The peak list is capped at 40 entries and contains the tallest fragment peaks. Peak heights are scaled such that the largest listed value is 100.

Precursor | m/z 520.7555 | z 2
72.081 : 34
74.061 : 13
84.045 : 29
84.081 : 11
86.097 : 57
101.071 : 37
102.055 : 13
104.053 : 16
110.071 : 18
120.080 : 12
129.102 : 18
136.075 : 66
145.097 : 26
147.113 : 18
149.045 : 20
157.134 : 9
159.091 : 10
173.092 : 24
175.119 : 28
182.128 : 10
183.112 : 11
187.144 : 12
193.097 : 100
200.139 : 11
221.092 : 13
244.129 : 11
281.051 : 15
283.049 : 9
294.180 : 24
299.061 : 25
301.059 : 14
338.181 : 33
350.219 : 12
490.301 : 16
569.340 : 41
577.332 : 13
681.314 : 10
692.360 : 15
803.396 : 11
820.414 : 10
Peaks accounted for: 147.113 y_1 +K | 294.180 y_2 +F | 490.301 y_4 +PV | 577.332 y_5 +S | 692.360 y_6 +D | 820.414 y_7 +Q | 221.092 b_2 +GY | 129.102 y_1-H2O | 803.396 y_7-NH3 | 193.097 a_2 | 72.081 V immonium | 84.045 Q-NH3 immonium | 84.081 K-NH3 immonium | 101.071 Q immonium | 120.080 F immonium | 136.075 Y immonium
First choice: GYQDSPVFK
Chance of being right: 99%
Modifications: none; Molecular formula: C48H69N11O15; Error: -1.0 ppm; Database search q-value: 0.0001

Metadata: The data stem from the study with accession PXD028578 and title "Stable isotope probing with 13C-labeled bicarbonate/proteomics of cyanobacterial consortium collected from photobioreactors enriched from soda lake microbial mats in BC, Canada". Experimental condition: organism: cyanobacterial consortium (Candidatus Phormidium alkaliphilum with heterotrophic bacteria); material: cell pellet; treatment: 13C-bicarbonate (2% 13C); setting: stirred photobioreactor, 16:8 h light:dark. Cleavage enzyme: trypsin. Which instrument and fragmentation? Q Exactive and HCD.